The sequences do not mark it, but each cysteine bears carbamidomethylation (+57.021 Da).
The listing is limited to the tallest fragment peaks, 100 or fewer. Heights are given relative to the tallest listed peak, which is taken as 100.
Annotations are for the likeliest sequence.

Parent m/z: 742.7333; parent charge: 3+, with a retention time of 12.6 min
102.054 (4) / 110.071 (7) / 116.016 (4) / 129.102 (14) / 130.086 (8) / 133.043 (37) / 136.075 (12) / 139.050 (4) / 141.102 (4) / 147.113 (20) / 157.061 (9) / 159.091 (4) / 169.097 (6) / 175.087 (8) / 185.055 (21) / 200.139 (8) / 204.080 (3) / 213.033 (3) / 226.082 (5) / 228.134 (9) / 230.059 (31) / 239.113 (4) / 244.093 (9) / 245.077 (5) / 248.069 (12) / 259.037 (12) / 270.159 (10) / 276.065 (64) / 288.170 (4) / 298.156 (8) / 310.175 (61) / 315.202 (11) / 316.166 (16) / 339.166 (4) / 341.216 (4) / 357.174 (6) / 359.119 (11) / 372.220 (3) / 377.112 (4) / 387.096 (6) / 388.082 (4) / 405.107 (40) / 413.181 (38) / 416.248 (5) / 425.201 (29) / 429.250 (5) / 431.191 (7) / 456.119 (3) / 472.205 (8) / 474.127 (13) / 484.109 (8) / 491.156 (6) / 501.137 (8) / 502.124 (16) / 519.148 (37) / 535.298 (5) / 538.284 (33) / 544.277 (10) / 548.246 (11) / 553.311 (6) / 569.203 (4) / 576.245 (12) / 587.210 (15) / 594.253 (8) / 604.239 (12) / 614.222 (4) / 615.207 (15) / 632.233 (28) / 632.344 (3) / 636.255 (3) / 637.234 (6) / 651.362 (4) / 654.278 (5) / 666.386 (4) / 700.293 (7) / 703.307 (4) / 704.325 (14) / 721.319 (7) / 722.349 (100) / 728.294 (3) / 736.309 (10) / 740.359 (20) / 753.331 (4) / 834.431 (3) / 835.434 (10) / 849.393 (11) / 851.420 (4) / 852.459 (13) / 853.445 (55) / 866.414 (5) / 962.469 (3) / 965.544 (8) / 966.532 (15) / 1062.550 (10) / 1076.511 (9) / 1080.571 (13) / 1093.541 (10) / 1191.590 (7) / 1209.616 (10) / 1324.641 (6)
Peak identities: immonium H at 110.07, y_1-H2O at 129.10, y_1-NH3 at 130.09, immonium C(cam) at 133.04, y_1 at 147.11, immonium W at 159.09, y_2-H2O at 200.14, y_3 at 315.20, y_4 at 416.25, b_7-NH3++ at 425.20, y_5-H2O at 535.30, y_5 at 553.31, b_5-H2O at 636.26, b_5-NH3 at 637.23, b_5 at 654.28, y_6 at 666.39, b_6-NH3 at 736.31, b_6 at 753.33, y_7-NH3 at 835.43, b_7-NH3 at 849.39, y_7 at 852.46, b_7 at 866.41, b_8-NH3 at 962.47, y_8 at 965.54, b_9-NH3 at 1076.51, b_9 at 1093.54
Matches:
* QLCDHVLLNPAIWIHTPAK (0.98)
Modifications: only the fixed ones; Formula: C102H160N28O26S; Calculated mass: 2225.1779 Da; Precursor error: +0.1 ppm; Bonds covered: 11 of 18; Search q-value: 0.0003; Observed mass: 2225.178 Da

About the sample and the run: Sample details: material: cells. Protease used: trypsin. Run on Orbitrap Fusion Lumos.